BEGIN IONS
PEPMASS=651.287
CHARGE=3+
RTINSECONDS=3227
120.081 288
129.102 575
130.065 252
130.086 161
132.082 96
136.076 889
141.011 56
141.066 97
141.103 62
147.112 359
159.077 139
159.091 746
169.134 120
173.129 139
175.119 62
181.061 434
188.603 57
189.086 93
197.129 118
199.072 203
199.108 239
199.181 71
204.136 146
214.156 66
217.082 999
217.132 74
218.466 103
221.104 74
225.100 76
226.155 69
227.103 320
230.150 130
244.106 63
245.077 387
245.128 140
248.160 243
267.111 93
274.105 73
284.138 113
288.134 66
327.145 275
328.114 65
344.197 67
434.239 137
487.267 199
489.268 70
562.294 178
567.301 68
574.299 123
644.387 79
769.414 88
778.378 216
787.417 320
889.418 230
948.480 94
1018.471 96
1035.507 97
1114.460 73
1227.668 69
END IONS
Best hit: DEYGWEHSAVSEGAWTK
Confidence: very high, 99%
Modified residues: none
Monoisotopic mass: 1950.8384 Da
Matched intensity: 54%
Bonds covered: 8 of 16
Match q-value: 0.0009
Fragment annotation: a2 (217.082), immonium Y (136.076), immonium W (159.091), y1-H2O (129.102), b2 (245.077), y1 (147.112), y2 (248.160), y7 (778.378), y4-H2O (487.267), y5 (562.294), y1-NH3 (130.086), SA internal (159.077), y3 (434.239), y2-H2O (230.150), SA-H2O internal (141.066), y10 (1035.507), y9 (948.480), HS internal (225.100), SEG internal (274.105), WT internal (288.134), GW internal (244.106)

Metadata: The sample: material: conidial surface peptides (trypsin shaving); medium: potato dextrose agar. Peptides were generated by digestion with trypsin. Mass spectrometer used: Q Exactive HF.